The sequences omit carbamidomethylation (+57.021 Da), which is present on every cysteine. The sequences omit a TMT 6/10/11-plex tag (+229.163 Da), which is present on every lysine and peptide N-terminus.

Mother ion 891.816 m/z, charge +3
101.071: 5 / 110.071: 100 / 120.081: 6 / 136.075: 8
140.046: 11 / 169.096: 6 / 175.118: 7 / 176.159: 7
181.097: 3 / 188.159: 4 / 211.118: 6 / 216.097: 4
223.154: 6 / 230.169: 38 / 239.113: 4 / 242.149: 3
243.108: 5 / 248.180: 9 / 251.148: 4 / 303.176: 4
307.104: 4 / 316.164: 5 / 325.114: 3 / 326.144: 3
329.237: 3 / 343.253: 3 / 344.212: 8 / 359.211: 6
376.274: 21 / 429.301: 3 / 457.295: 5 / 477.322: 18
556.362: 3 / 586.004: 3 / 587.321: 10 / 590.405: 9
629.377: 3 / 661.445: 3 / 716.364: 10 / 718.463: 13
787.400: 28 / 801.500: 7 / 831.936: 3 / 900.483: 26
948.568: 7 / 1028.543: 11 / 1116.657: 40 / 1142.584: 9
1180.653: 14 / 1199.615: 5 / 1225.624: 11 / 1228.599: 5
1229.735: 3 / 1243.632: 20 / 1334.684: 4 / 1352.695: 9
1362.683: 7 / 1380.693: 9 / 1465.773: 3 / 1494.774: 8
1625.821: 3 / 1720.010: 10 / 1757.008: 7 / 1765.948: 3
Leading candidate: ELDEAIQNTHLPAFM[Oxidation]GALTK
Est. probability: 99%
Competing matches: none found
Calculated mass: 2672.4249 Da
Share of listed intensity explained: 77%
Protein match: Glutathione transferase (NEMVEDRAFT_v1g162659, A7RTW9)
Residues: 119-138
Order not fixed by the main ion series: L2-D3, P12-M15
Ions assigned: imm(Q) (101.071); imm(H) (110.071); imm(F) (120.081); internal-PA (169.096); internal-TH-28 (211.118); internal-NT (216.097); internal-HL-28 (223.154); tag ion (230.169); internal-TH (239.113); internal-IQ (242.149); internal-QN (243.108); internal-HL (251.148); internal-PAF (316.164); b1 (359.211); y1 (376.274); y2 (477.322); b3 (587.321); y3 (590.405); y4 (661.445); b4 (716.364); y5 (718.463); b5 (787.400); y6-64 (801.500); b6 (900.483); y7-64 (948.568); b7 (1028.543); y9-64 (1116.657); b8 (1142.584); y9 (1180.653); b9-18 (1225.624); y10-64 (1229.735); b9 (1243.632); a10 (1352.695); b10-18 (1362.683); b10 (1380.693)

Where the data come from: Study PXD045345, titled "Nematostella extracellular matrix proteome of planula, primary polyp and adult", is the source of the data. Species of origin: Nematostella vectensis. Sample details: material: decellularized mesoglea (extracellular matrix). Digestion: trypsin. Data acquired on Q Exactive.